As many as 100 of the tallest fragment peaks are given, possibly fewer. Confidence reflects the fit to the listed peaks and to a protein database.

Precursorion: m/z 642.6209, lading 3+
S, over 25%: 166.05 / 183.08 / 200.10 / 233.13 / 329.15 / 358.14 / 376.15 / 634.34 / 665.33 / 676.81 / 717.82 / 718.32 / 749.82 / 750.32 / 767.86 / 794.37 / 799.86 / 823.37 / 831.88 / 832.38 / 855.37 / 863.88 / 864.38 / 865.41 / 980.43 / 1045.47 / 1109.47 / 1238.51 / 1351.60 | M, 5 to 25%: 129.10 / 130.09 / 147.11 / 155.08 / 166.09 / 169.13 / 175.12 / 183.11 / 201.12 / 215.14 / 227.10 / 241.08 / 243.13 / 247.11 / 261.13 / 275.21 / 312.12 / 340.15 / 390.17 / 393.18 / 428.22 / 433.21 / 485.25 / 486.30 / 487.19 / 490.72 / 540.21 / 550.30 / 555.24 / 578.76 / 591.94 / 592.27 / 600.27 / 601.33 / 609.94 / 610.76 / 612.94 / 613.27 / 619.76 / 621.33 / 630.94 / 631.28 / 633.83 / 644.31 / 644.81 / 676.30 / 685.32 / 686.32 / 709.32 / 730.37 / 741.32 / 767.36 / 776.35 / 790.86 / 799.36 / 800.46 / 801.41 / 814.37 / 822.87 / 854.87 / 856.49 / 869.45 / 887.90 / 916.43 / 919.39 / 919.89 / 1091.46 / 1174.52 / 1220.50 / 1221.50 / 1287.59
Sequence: AQEVM[Oxidation]LEEDAEDM[Oxidation]QKK (prob. 0.99)
Formula: C77H128N20O33S2
Precursor mass error: +0.8 ppm
Backbone bonds with an ion: 13 of 15
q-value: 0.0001
Neutral mass: 1924.841 Da
Explained peaks: 147.11 y1 | 275.21 y2 | 550.30 y4 | 665.33 y5 | 794.37 y6 | 865.41 y7 | 433.21 y7++ | 980.43 y8 | 490.72 y8++ | 1109.47 y9 | 555.24 y9++ | 1238.51 y10 | 619.76 y10++ | 1351.60 y11 | 676.30 y11++ | 749.82 y12++ | 799.36 y13++ | 863.88 y14++ | 200.10 b2 | 329.15 b3 | 428.22 b4 | 129.10 y1-H2O | 130.09 y1-NH3 | 486.30 y4-CH4SO | 601.33 y5-CH4SO | 776.35 y6-H2O | 801.41 y7-CH4SO | 916.43 y8-CH4SO | 1091.46 y9-H2O | 1174.52 y10-CH4SO | 1220.50 y10-H2O | 1221.50 y10-NH3 | 610.76 y10-H2O++ | 644.31 y11-CH4SO++ | 717.82 y12-CH4SO++ | 767.36 y13-CH4SO++ | 831.88 y14-CH4SO++ | 854.87 y14-H2O++ | 919.39 y15-NH3++ | 183.08 b2-NH3 | 312.12 b3-NH3 | 358.14 internal-EVM[Oxidation]-H2O | 376.15 internal-EVM[Oxidation] | 390.17 internal-M[Oxidation]LE | 644.81 y11-CH4SO++ iso1 | 676.81 y11++ iso1 | 718.32 y12-CH4SO++ iso1 | 750.32 y12++ iso1 | 767.86 y13-CH4SO++ iso1 | 799.86 y13++ iso1 | 832.38 y14-CH4SO++ iso1 | 855.37 y14-H2O++ iso1 | 864.38 y14++ iso1 | 919.89 y15-NH3++ iso1

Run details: Sample source (organism): Lathyrus oleraceus. The sample: material: chloroplast membrane fraction; extract: sucrose gradient membrane fraction, in-gel tryptic digest. Proteolytic enzyme: trypsin. Run on Orbitrap Eclipse.